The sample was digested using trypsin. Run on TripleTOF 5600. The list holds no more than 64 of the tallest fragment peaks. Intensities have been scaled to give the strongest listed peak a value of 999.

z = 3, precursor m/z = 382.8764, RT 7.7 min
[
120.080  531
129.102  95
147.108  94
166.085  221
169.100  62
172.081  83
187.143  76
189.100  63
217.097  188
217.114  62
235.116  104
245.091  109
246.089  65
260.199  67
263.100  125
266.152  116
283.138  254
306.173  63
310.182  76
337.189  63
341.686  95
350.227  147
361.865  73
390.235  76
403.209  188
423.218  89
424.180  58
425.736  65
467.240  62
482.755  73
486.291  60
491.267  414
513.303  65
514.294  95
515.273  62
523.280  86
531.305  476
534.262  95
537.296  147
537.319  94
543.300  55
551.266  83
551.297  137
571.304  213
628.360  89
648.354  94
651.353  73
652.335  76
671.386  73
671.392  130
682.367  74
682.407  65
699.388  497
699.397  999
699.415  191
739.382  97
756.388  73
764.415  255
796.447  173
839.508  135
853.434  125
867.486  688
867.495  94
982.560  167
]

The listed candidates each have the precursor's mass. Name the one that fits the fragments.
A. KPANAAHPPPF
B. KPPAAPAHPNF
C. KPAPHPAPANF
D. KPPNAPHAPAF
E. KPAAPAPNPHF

C, which is KPAPHPAPANF.

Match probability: 99%
Identified fragments: {"120.080": "imm F", "166.085": "y1", "263.100": "y2-NH3", "266.152": "b5²⁺", "306.173": "b6-NH3²⁺", "337.189": "int PAPA", "341.686": "b7-NH3²⁺", "403.209": "int PAPH", "425.736": "b9-NH3²⁺", "482.755": "b10-NH3²⁺", "491.267": "b10²⁺", "513.303": "b5-H2O", "531.305": "b5", "571.304": "int PAPHPA", "628.360": "b6", "682.367": "b7-NH3", "699.397": "b7", "796.447": "b8", "867.486": "b9"}